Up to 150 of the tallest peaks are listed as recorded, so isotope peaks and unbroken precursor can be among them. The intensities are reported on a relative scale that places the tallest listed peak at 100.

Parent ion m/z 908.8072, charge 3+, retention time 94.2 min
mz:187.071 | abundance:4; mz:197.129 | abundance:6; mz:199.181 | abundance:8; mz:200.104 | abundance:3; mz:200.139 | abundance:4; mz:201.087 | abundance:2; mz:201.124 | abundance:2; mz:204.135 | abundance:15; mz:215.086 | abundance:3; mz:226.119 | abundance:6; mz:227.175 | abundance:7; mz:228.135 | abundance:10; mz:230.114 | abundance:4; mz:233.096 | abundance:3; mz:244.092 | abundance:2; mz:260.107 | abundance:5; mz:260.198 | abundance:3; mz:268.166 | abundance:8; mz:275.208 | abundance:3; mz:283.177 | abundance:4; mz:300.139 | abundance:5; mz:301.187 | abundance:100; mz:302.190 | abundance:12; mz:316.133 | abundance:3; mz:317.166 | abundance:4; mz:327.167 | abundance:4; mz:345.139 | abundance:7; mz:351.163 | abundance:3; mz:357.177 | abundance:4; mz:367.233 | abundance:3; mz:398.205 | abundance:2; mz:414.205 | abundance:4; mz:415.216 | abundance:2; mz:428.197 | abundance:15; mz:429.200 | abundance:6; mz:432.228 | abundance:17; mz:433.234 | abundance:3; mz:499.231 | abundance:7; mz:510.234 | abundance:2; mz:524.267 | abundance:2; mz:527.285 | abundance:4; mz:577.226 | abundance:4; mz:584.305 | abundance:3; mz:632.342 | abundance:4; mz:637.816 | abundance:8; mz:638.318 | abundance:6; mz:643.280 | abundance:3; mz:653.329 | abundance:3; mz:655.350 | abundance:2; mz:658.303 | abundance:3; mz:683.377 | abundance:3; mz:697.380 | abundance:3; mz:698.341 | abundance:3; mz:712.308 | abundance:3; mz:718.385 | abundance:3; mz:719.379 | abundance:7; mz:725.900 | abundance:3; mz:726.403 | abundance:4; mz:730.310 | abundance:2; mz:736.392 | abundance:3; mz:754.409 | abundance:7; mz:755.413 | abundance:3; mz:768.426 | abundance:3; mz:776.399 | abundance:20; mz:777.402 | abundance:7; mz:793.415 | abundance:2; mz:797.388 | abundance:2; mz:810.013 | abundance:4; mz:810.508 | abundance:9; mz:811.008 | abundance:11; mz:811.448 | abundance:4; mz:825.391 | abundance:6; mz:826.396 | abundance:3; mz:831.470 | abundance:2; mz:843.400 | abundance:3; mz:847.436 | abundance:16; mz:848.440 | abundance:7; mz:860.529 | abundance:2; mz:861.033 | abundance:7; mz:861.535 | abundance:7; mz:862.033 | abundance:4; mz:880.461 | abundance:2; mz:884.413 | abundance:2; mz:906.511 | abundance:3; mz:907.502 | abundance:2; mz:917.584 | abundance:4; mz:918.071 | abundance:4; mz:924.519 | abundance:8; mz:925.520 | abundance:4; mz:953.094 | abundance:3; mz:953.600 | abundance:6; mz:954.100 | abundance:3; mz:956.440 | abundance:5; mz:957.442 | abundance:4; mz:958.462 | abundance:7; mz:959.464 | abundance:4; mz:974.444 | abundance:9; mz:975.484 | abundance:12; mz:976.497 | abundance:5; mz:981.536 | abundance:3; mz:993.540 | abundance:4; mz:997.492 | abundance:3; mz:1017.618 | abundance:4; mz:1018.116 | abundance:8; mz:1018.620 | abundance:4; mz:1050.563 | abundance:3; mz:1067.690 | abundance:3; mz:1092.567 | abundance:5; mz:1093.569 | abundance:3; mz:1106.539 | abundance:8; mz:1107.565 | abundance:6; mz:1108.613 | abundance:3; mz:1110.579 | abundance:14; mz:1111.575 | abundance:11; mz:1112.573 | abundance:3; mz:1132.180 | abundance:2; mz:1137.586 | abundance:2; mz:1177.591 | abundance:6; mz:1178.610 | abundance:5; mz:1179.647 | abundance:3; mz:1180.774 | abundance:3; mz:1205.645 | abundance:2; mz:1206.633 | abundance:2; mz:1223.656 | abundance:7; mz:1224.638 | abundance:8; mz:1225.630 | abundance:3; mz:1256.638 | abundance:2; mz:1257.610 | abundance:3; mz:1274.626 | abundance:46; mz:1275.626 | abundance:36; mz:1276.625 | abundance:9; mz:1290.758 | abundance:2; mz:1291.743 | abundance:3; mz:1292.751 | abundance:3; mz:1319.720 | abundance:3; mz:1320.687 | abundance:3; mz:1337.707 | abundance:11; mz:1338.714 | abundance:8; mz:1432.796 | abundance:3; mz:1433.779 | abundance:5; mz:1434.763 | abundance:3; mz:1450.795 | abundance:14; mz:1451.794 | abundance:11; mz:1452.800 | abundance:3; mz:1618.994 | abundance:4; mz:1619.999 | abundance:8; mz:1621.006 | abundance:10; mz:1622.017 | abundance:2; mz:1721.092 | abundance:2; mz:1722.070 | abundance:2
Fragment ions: 187.071 -> int GE | 199.181 -> a2 | 200.104 -> int QA | 200.139 -> int IN-CO | 201.124 -> int LS | 204.135 -> y2 | 226.119 -> int PQ | 227.175 -> b2 | 228.135 -> int IN | 260.107 -> int MQ | 283.177 -> y3-H2O | 300.139 -> int PAM | 301.187 -> y3 | 302.190 -> y3 M+1 | 357.177 -> int EIN | 415.216 -> y9-H2O²⁺ | 428.197 -> int PAMQ | 429.200 -> int PAMQ M+1 | 432.228 -> y4 | 433.234 -> y4 M+1 | 499.231 -> int PAMQA | 632.342 -> y6 | 637.816 -> y13²⁺ | 638.318 -> y13²⁺ M+1 | 683.377 -> b7 | 719.379 -> y7 | 736.392 -> b8-H2O | 754.409 -> b8 | 755.413 -> b8 M+1 | 776.399 -> y8 | 777.402 -> y8 M+1 | 793.415 -> b9-H2O | 847.436 -> y9 | 848.440 -> y9 M+1 | 906.511 -> b10-H2O | 924.519 -> b10 | 925.520 -> b10 M+1 | 958.462 -> y10-NH3 | 959.464 -> y10-NH3 M+1 | 975.484 -> y10 | 981.536 -> b11 | 1092.567 -> b12-H2O | 1093.569 -> b12-H2O M+1 | 1106.539 -> y11 | 1110.579 -> b12 | 1111.575 -> b12 M+1 | 1112.573 -> b12 M+2 | 1205.645 -> b13-H2O | 1206.633 -> b13-NH3 | 1223.656 -> b13 | 1257.610 -> y13-NH3 | 1274.626 -> y13 | 1275.626 -> y13 M+1 | 1276.625 -> y13 M+2 | 1320.687 -> b14-NH3 | 1337.707 -> b14 | 1338.714 -> b14 M+1 | 1432.796 -> b15-H2O | 1433.779 -> b15-NH3 | 1450.795 -> b15 | 1451.794 -> b15 M+1 | 1452.800 -> b15 M+2
Plausible peptides: {"LLSSGPQAGLGEINLPAMQAGSSIMPGK": "99%"}
Mods: none
Chemical formula: C117H198N32O38S2
Monoisotopic mass: 2723.3986 Da
Error: +0.4 ppm
Explained intensity: 63%
Bond coverage: 18 of 27
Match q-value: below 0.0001
Source protein: Aspartate ammonia-lyase (PWF71_09765, A0AAJ5V9R9)
Position in protein: 303-330

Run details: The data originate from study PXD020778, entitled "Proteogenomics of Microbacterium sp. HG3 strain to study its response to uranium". Derived from Microbacterium sp. Recorded for this sample: strain: HG3. Peptides were produced with trypsin as the protease. Instrument | Q Exactive HF.